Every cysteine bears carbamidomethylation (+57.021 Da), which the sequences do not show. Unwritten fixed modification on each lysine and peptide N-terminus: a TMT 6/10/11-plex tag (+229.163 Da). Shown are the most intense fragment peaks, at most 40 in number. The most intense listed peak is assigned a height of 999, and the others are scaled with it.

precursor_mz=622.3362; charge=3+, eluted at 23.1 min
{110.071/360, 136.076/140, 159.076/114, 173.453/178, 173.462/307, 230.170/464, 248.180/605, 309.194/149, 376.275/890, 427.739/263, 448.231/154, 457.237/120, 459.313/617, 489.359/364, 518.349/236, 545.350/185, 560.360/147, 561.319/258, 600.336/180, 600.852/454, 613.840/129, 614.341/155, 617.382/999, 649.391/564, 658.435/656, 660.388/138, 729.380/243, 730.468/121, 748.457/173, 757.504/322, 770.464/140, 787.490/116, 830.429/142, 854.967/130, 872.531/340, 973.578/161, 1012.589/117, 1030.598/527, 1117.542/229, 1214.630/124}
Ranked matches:
#1 MPAAETTGEVCLK | 99%
Modified residues: only the fixed ones; Calculated monoisotopic mass: 1863.9840 Da; Bonds covered: 7 of 12; Order taken from the database: M1-A4, T7-E9
Fragment ions: y1 = 376.28 | y2 = 489.36 | y3 = 649.39 | y4 = 748.46 | b4 = 600.34 | b5 = 729.38 | b6 = 830.43 | b9 = 1117.54 | intact tag = 230.17

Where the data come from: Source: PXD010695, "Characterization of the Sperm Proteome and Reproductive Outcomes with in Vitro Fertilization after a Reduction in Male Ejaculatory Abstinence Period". Species sampled: Homo sapiens. Sample conditions: material: sperm from semen; clinical group: normal. Protease for the digest: trypsin. Mass spectrometer Orbitrap Fusion, fragmentation HCD.